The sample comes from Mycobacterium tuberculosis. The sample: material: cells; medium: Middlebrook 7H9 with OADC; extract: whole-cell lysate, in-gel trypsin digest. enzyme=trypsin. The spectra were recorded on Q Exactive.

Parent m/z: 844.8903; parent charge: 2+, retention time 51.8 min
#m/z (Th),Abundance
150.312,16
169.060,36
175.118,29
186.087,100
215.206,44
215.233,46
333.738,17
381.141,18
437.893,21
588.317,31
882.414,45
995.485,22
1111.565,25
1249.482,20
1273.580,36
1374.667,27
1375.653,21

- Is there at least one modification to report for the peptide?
  No reportable modification.

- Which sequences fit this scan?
  GQETYDIYMHYLR
Estimated confidence: very high, 99%

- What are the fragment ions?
  y1 at 175.118; y4 at 588.317; y6 at 882.414; y7 at 995.485; y9 at 1273.580; y10 at 1374.667; b2 at 186.087; b2-17 at 169.060